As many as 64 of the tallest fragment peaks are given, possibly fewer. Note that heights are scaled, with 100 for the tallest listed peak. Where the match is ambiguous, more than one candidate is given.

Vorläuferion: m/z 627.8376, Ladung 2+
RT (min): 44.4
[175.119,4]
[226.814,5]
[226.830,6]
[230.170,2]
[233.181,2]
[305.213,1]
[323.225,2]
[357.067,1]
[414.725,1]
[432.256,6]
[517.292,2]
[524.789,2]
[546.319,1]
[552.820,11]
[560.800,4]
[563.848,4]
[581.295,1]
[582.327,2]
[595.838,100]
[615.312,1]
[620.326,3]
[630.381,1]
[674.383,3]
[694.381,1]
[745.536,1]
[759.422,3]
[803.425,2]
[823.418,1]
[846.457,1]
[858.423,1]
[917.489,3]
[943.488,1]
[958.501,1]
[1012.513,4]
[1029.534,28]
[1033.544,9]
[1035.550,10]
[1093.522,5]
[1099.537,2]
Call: (+304.21)-M(+15.99)ELESAVR
Probability correct: 0.90
Modifications: a TMTpro tag on the N-terminus and oxidation on M1
Theoretical neutral mass: 1253.6610 Da
From protein: RNA polymerase sigma-54 factor (rpoN, Q6MPK9)
Residues: 31-38
Order not fixed by the main ion series: S5-V7
Annotated peaks: 175.12: y1+ | 305.21: cleaved tag | 432.26: y4+ | 517.29: b2-CH4SO+ | 581.30: b2+ | 595.84: prec-CH4SO++ | 630.38: b3-CH4SO+ | 674.38: y6+ | 694.38: b3+ | 759.42: b4-CH4SO+ | 803.43: y7+ | 823.42: b4+ | 846.46: b5-CH4SO+ | 917.49: b6-CH4SO+

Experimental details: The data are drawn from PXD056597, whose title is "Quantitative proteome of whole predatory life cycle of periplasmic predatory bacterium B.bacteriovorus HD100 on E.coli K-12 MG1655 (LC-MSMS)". Organism of origin: Bdellovibrio bacteriovorus HD100. Conditions of this sample: strain: HD100 and K-12 MG1655; material: cell pellet; genotype: wild type; medium: Ca/HEPES buffer. Proteins were cut into peptides with trypsin. Which instrument? Orbitrap Fusion Lumos.